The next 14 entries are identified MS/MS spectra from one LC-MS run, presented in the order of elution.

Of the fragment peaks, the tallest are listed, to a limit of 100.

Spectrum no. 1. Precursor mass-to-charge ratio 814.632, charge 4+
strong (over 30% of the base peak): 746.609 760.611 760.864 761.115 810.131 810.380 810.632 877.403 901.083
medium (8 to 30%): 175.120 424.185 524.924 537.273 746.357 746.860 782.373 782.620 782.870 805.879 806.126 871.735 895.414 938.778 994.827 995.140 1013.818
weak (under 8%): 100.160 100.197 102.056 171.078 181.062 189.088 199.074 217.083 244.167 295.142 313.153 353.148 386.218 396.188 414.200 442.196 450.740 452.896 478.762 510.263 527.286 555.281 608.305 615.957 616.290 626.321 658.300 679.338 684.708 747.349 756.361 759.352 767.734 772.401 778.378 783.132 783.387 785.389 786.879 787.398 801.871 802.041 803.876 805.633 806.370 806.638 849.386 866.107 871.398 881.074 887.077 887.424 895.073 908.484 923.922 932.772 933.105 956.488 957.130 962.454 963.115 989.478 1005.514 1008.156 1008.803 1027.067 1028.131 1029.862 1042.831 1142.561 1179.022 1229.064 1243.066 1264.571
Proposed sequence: ESGPALAPEERSGEASDSEGRNEEASNPARR 90%
PTMs: none | Protein match: Arginine biosynthesis bifunctional protein ArgJ (argJ, A0A8S0XAR5)
What each peak is: y1 at 175.120; y7^2 at 386.218; y8^2 at 450.740; y12^3 at 452.896; y14^2 at 786.879; y14^3 at 524.924; y17^3 at 615.957; y22^3 at 802.041; y24^3 at 877.403; y25^3 at 901.083; y26^3 at 938.778; y27^3 at 962.454; y28^4 at 746.357; y29^3 at 1013.818; y29^4 at 760.611; y30^3 at 1042.831; y30^4 at 782.373; b2 at 217.083; b5 at 442.196; b6 at 555.281; b7 at 626.321; y14-17^2 at 778.378; b2-18 at 199.074; b4-18 at 353.148; b5-18 at 424.185; b6-18 at 537.273; b7-18 at 608.305; a1 at 102.056; a2 at 189.088; a5 at 414.200; a6 at 527.286; parent-18^4 at 810.131; parent-17^4 at 810.380; int. SGPA at 313.153; y17^3 isotope at 616.290; y28^4 isotope at 746.609; y28^4 2nd isotope at 746.860; y29^4 isotope at 760.864; y29^4 2nd isotope at 761.115; y30^4 isotope at 782.620; y30^4 2nd isotope at 782.870; parent-17^4 isotope at 810.632

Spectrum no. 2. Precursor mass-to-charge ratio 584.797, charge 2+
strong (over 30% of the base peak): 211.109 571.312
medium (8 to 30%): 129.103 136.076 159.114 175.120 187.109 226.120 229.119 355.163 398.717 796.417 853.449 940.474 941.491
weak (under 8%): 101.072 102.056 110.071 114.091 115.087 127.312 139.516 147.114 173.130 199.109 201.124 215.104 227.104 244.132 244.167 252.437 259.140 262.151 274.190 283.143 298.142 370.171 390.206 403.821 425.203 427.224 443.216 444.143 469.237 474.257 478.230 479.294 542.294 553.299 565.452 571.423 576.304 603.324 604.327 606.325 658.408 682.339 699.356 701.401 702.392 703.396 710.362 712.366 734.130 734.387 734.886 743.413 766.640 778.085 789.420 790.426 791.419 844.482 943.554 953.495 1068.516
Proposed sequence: (ac)-SVSGPQPPTEK 99%
PTMs: acetylation on the N-terminus | Protein match: Uncharacterized protein (DEACI_2498, A0A8S0W8G7)
What each peak is: y1 at 147.114; y4 at 474.257; y5 at 571.312; y6 at 699.356; y7 at 796.417; y7^2 at 398.717; y8 at 853.449; y8^2 at 427.224; y9 at 940.474; b2 at 229.119; y1-18 at 129.103; y5-18 at 553.299; y6-17 at 682.339; y7-17^2 at 390.206; b2-18 at 211.109; b3-18 at 298.142; b4-18 at 355.163; a1 at 102.056; a2 at 201.124; int. VS-28 at 159.114; int. VS at 187.109; int. PT at 199.109; int. PQ at 226.120; int. VSG at 244.132; int. GPQ at 283.143; int. SGPQ at 370.171; int. PPTE at 425.203; Q immonium at 101.072

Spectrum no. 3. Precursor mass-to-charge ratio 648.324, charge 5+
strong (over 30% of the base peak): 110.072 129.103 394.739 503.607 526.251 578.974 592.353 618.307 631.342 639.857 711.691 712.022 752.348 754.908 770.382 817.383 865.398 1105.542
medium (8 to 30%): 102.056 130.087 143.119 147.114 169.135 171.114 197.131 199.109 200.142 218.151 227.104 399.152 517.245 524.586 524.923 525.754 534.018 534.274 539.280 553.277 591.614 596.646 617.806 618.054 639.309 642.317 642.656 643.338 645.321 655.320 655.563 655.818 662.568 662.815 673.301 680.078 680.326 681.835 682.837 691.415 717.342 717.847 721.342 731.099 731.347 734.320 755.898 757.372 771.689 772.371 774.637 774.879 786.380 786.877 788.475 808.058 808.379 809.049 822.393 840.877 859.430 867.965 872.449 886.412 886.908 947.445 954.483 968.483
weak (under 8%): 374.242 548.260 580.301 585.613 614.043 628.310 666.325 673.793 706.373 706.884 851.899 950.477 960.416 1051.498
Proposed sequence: AAAGERVDPTHPEGDPEPGGRSEHPVAFGVAK 90%
PTMs: none | Protein match: Glycosyl transferase group 1 (DEACI_0249, A0A8S0VVJ3)
What each peak is: y1 at 147.114; y2 at 218.151; y4 at 374.242; y6 at 592.353; y7 at 691.415; y8 at 788.475; y8^2 at 394.739; y14^2 at 706.373; y15^2 at 754.908; y15^3 at 503.607; y17^2 at 867.965; y17^3 at 578.974; y21^3 at 711.691; y22^3 at 757.372; b8 at 770.382; b10 at 968.483; b11 at 1105.542; b11^2 at 553.277; b13^2 at 666.325; b15^2 at 752.348; b17^2 at 865.398; b23^3 at 771.689; b24^3 at 817.383; y1-18 at 129.103; y1-17 at 130.087; y2-18 at 200.142; y17-17^2 at 859.430; b10-18 at 950.477; int. VA-28 at 143.119; int. PV-28 at 169.135; int. VA at 171.114; int. PV at 197.131; int. PT at 199.109; int. PE at 227.104; int. PEGD at 399.152; E immonium at 102.056; H immonium at 110.072; y21^3 isotope at 712.022

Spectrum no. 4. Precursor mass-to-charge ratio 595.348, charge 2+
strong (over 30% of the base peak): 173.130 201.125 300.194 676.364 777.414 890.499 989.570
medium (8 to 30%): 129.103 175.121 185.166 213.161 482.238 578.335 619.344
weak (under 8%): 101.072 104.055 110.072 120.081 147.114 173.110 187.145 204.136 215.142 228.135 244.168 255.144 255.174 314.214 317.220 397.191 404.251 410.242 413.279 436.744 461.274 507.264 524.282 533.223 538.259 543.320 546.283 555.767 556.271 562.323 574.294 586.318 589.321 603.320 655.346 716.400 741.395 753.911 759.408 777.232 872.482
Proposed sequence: TVVITGGTGSLGK 99%
PTMs: none | Protein match: Polysaccharide biosynthesis protein (DEACI_0991, A0A8S0W239)
What each peak is: y1 at 147.114; y2 at 204.136; y3 at 317.220; y4 at 404.251; y5 at 461.274; y6 at 562.323; y7 at 619.344; y8 at 676.364; y9 at 777.414; y10 at 890.499; y11 at 989.570; b2 at 201.125; b3 at 300.194; b4 at 413.279; y1-18 at 129.103; y9-18 at 759.408; y10-18 at 872.482; y10-18^2 at 436.744; a2 at 173.130; int. VI-28 at 185.166; int. IT-28 at 187.145; int. VI at 213.161; int. IT at 215.142

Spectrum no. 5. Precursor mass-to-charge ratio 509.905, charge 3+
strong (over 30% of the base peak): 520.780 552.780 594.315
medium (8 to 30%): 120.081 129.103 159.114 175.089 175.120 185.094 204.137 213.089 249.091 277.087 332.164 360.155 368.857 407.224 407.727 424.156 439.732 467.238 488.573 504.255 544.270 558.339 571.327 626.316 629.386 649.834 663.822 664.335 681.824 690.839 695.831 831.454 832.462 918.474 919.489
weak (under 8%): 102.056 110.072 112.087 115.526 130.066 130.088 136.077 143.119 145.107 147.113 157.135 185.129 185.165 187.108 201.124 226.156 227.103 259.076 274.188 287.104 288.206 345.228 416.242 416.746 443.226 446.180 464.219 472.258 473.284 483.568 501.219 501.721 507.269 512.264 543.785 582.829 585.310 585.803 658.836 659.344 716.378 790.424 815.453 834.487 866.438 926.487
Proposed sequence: M(ox)EFPELTEM(ox)GRR 99%
PTMs: oxidation on M1 and oxidation on M9 | Protein match: Gamma-glutamyl phosphate reductase (proA, A0A8S0WG84)
What each peak is: y1 at 175.120; y7^2 at 439.732; y8^2 at 504.255; y9^2 at 552.780; y9^3 at 368.857; y10^2 at 626.316; y11^2 at 690.839; b2 at 277.087; b3 at 424.156; y8-64^2 at 472.258; y9-64^2 at 520.780; y9-17^2 at 544.270; y10-64^2 at 594.315; y11-64^2 at 658.836; b2-64 at 213.089; b2-18 at 259.076; b3-64 at 360.155; a2 at 249.091; parent-64^3 at 488.573; E immonium at 102.056; R-17 immonium at 112.087; F immonium at 120.081; y11-64^2 isotope at 659.344

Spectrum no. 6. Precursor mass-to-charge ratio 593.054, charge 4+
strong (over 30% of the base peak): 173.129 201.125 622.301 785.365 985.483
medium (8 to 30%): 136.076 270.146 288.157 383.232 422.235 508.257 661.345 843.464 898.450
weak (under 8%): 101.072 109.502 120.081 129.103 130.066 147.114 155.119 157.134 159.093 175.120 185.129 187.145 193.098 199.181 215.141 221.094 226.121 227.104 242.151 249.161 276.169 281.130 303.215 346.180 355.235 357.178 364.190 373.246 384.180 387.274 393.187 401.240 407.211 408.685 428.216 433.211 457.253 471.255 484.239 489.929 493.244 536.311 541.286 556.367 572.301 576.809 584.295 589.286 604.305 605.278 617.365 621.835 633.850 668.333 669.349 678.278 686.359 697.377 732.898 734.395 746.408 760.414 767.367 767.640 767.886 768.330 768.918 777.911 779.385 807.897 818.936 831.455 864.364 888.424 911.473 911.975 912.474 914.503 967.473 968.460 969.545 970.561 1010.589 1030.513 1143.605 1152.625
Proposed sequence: ALASGM(ox)GETAAGALAAVDKSYDKR 99%
PTMs: oxidation on M6 | Protein match: 2,3-bisphosphoglycerate-independent phosphoglycerate mutase (gpmI, A0A8S0X310)
What each peak is: y1 at 175.120; y2 at 303.215; y5 at 668.333; y7 at 911.473; y9^2 at 541.286; y10^2 at 576.809; y13^2 at 697.377; y14^2 at 732.898; y16^2 at 818.936; y18^2 at 911.975; y19^2 at 985.483; b2 at 185.129; b21-18^2 at 967.473; a2 at 157.134; int. GAL at 242.151; int. LAAV at 355.235; int. AAVD at 357.178; Y immonium at 136.076; y18^2 isotope at 912.474

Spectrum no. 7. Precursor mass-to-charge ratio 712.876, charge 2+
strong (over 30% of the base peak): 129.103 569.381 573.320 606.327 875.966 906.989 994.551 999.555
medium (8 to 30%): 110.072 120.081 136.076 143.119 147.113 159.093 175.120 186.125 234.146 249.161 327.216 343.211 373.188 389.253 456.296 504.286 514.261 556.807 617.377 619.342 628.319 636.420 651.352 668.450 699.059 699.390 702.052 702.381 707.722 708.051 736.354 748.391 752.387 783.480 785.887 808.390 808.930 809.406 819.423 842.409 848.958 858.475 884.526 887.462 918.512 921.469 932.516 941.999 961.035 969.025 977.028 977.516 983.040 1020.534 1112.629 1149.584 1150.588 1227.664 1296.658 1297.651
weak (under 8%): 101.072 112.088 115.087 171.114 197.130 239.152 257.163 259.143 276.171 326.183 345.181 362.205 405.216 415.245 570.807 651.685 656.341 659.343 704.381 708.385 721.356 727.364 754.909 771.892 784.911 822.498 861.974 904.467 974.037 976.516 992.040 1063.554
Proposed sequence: KFEVLSDPFQSK 99%
PTMs: none | Protein match: Conserved protein (DEACI_0900, A0A8S0W217)
What each peak is: y1 at 147.113; y2 at 234.146; y3 at 362.205; y5 at 606.327; y6 at 721.356; y7 at 808.390; y8 at 921.469; y9 at 1020.534; y10 at 1149.584; y11 at 1296.658; b2 at 276.171; b3 at 405.216; b4 at 504.286; b5 at 617.377; b7 at 819.423; b9 at 1063.554; y1-18 at 129.103; y3-17 at 345.181; b2-17 at 259.143; Q immonium at 101.072; F immonium at 120.081; y10 isotope at 1150.588; y11 isotope at 1297.651
Probable second peptide in the scan: GKAWKFGHDIDTDVIIPAR (3+), giving y1 at 175.120; b2 at 186.125; b3 at 257.163; y3 at 343.211; y4 at 456.296; y5 at 569.381; y6 at 668.450; y7 at 783.480; y8 at 884.526; y9 at 999.555; y10 at 1112.629; y11 at 1227.664

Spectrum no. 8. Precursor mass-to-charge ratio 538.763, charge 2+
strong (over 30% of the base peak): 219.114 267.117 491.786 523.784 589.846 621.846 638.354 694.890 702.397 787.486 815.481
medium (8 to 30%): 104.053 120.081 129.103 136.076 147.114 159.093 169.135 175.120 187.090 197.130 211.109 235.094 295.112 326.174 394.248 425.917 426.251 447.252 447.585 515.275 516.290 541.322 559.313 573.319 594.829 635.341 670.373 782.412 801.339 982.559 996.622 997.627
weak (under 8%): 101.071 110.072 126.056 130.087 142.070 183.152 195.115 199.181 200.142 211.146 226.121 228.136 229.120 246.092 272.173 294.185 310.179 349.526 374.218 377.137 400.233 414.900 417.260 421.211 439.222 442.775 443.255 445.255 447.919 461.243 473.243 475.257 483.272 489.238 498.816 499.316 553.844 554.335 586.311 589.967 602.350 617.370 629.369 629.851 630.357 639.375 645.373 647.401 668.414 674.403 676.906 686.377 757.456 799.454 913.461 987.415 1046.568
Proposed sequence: YMFPVEYK 90%
PTMs: none | Protein match: acetyl-CoA C-acetyltransferase (DEACI_1776, A0A8S0VWQ8)
What each peak is: y1 at 147.114; y2 at 310.179; y3 at 439.222; y5 at 635.341; y6 at 782.412; y7 at 913.461; b2 at 295.112; y1-18 at 129.103; y1-17 at 130.087; y3-18 at 421.211; a2 at 267.117; M immonium at 104.053; F immonium at 120.081; Y immonium at 136.076
Probable second peptide in the scan: FLREVGLPPVPQM(ox)VFRPR (4+), giving y1 at 175.120; y2 at 272.173; b3 at 417.260; b5 at 645.373; b6 at 702.397; b7 at 815.481; y8 at 1046.568

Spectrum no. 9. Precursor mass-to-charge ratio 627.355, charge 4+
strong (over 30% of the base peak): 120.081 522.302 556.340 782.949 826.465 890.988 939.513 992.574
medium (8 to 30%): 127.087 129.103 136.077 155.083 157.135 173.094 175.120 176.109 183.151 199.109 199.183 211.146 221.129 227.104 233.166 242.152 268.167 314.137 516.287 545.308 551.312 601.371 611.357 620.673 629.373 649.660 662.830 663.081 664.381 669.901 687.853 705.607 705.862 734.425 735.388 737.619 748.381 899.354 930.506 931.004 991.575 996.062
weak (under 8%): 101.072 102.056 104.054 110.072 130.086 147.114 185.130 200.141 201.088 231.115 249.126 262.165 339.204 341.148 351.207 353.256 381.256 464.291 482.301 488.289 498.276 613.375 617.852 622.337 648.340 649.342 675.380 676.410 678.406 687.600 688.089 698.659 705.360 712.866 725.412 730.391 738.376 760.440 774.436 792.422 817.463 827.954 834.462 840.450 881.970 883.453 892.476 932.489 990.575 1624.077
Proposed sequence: FTGPLLPESPENLPAREELKLR 90%
PTMs: none | Protein match: Undecaprenyldiphospho-muramoylpentapeptide beta-N-acetylglucosaminyltransferase (DEACI_0885, A0A8S0VVY9)
What each peak is: y1 at 175.120; y9^2 at 556.340; y11^2 at 669.901; y12^2 at 734.425; y13^2 at 782.949; y13^3 at 522.302; y14^2 at 826.465; y14^3 at 551.312; y15^2 at 890.988; y16^2 at 939.513; y17^2 at 996.062; y17^3 at 664.381; b2 at 249.126; b5 at 516.287; b6 at 629.373; y3-17^2 at 200.141; y12-18^2 at 725.412; y13-17^2 at 774.436; y14-18^2 at 817.463; y16-18^2 at 930.506; y16-17^2 at 931.004; b2-18 at 231.115; b5-18 at 498.276; b6-18 at 611.357; a2 at 221.129; a5 at 488.289; a6 at 601.371; int. GP-28 at 127.087; int. GP at 155.083; int. PL-28 at 183.151; int. PE-28 at 199.109; int. PL at 211.146; int. PE at 227.104; int. GPL at 268.167; int. PES at 314.137; int. PEN at 341.148; E immonium at 102.056; F immonium at 120.081

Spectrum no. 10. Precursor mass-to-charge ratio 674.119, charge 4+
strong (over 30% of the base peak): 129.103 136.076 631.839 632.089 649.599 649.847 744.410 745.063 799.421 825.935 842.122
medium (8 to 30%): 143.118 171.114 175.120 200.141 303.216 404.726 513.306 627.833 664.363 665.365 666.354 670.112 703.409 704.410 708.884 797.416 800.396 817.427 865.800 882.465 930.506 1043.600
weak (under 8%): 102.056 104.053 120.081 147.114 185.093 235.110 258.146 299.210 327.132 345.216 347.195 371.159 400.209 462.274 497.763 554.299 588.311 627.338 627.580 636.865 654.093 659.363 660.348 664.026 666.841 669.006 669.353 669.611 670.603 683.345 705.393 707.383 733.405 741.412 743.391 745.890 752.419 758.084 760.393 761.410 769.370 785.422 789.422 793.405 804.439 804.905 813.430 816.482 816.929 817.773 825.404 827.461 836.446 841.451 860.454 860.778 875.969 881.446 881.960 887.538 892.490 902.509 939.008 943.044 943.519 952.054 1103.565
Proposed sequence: KYPQAATGLLYASGPLRPWLYAEK 99%
PTMs: none | Protein match: Glycerophosphodiester phosphodiesterase domain protein (DEACI_1307, A0A8S0WML7)
What each peak is: y1 at 147.114; y3 at 347.195; y10^2 at 636.865; y11^2 at 665.365; y12^2 at 708.884; y13^2 at 744.410; y14^2 at 825.935; y15^2 at 882.465; y16^2 at 939.008; b5 at 588.311; b6 at 659.363; b7 at 760.393; b8 at 817.427; b9 at 930.506; b10 at 1043.600; y1-18 at 129.103; y2-18 at 258.146; y14-18^2 at 816.929; b8-18 at 799.421; b8-17 at 800.396; b8-18^2 at 400.209; a8 at 789.422; a9 at 902.509; parent-18^4 at 669.611; E immonium at 102.056; Y immonium at 136.076

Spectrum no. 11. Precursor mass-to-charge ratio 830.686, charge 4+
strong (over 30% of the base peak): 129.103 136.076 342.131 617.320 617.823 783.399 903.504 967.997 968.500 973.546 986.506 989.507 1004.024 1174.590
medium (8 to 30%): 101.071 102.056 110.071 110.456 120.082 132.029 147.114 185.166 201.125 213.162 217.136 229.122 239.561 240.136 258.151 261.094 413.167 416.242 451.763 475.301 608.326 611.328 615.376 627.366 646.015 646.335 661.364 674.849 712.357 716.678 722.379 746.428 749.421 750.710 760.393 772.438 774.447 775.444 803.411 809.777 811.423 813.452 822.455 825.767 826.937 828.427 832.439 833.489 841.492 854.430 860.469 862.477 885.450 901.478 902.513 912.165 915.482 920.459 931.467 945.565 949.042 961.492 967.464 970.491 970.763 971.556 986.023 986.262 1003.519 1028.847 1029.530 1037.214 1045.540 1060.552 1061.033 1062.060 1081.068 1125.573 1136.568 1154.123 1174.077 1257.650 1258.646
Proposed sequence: RDLYLLGAAPEDAPDEPTHLELGFKEGIPR 90%
PTMs: none | Protein match: Argininosuccinate synthase (argG, A0A8S0VW08)
What each peak is: y8 at 903.504; y17^2 at 967.997; y18^2 at 1003.519; y19^2 at 1061.033; y20^2 at 1125.573; y20^3 at 750.710; y21^2 at 1174.077; b5 at 661.364; b6 at 774.447; b7^2 at 416.242; b8 at 902.513; b8^2 at 451.763; b9 at 973.546; b7-18 at 813.452; int. AAP at 240.136; int. PED at 342.131; int. APED at 413.167; E immonium at 102.056; H immonium at 110.071; F immonium at 120.082; Y immonium at 136.076; y17^2 isotope at 968.500; y18^2 isotope at 1004.024

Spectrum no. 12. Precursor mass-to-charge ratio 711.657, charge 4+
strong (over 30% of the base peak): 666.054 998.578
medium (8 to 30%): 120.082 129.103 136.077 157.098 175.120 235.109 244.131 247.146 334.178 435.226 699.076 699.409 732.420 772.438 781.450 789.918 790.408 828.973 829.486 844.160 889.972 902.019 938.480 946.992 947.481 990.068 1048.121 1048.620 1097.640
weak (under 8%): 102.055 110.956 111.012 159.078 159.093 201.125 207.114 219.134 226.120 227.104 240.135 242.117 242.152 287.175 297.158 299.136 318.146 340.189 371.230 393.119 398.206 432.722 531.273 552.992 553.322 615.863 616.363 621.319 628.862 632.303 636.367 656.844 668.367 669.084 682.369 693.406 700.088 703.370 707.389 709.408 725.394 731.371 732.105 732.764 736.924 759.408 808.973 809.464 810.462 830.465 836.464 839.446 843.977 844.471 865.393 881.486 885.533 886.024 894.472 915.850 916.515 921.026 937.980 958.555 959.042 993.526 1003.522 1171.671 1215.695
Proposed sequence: VGSATSFVVPELLALEPKRFEELRR 99%
PTMs: none | Protein match: Oligopeptidase F (DEACI_1797, A0A8S0WN92)
What each peak is: y1 at 175.120; y4^2 at 287.175; y9^2 at 615.863; y11^2 at 736.924; y12^2 at 772.438; y13^2 at 828.973; y13^3 at 552.992; y14^2 at 885.533; y16^2 at 998.578; y16^3 at 666.054; y17^2 at 1048.121; y17^3 at 699.076; y18^2 at 1097.640; y18^3 at 732.105; b2 at 157.098; b3 at 244.131; y16-17^2 at 990.068; b3-18 at 226.120; b4-18 at 297.158; b5-18 at 398.206; b7-18 at 632.303; b8-18 at 731.371; a2 at 129.103; parent-17^4 at 707.389; int. SA at 159.078; int. SF-28 at 207.114; int. PE at 227.104; int. SF at 235.109; int. FV at 247.146; int. SFV at 334.178; int. PEL at 340.189; int. TSFV at 435.226; E immonium at 102.055; F immonium at 120.082; y13^3 isotope at 553.322; y17^3 isotope at 699.409; y17^2 isotope at 1048.620

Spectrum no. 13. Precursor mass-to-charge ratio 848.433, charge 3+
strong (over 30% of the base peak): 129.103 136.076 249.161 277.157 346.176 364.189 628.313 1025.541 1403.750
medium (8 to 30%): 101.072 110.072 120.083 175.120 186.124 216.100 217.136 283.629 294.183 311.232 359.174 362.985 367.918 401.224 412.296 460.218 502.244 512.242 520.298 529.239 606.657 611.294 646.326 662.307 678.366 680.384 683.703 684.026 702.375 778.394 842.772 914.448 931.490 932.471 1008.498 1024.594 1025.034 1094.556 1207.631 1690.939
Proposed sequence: LYSMPFNTSVPVLYYNKTMFK 90%
PTMs: none | Protein match: Bacterial extracellular solute-binding protein (DEACI_1310, A0A8S0XVX2)
What each peak is: y2 at 294.183; y9 at 1207.631; y11 at 1403.750; y11^2 at 702.375; y17^2 at 1025.034; b2 at 277.157; b3 at 364.189; y1-18 at 129.103; y7-17 at 914.448; b3-18 at 346.176; a2 at 249.161; int. NT at 216.100; int. PFN at 359.174; int. PFNTSV at 646.326; F immonium at 120.083; Y immonium at 136.076; y17^2 isotope at 1025.541

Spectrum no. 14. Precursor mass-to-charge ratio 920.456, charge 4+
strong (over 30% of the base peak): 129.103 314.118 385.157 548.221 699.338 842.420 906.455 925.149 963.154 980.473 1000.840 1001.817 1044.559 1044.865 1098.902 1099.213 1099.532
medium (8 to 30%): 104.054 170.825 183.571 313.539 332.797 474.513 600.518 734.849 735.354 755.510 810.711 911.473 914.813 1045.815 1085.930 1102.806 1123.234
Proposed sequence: (pyro)-QAMAYMLDEDTVKKLFETIAPQYDGRQGGYTR 90%
PTMs: cyclisation to pyroglutamate on the N-terminus | Protein match: Large ribosomal subunit protein bL17 (rplQ, A0A8S0W6V1)
What each peak is: y12^2 at 699.338; y13^2 at 734.849; y16^2 at 906.455; y25^3 at 963.154; y26^3 at 1000.840; y28^3 at 1098.902; b3 at 314.118; b4 at 385.157; b5 at 548.221; M immonium at 104.054; y13^2 isotope at 735.354

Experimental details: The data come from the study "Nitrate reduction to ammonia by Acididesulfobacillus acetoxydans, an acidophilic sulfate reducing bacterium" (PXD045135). Derived from Acididesulfobacillus acetoxydans. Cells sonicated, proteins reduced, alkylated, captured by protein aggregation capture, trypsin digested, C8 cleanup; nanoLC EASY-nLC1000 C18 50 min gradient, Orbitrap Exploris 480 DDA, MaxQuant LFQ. The sample: strain: DSM 29876; material: cells; medium: anoxic basal medium with glycerol and yeast extract; time: mid-exponential phase; treatment: sulfate as electron acceptor (20 mM sulfate). Protease used: trypsin. Instrument = Orbitrap Exploris 480; fragmentation = HCD.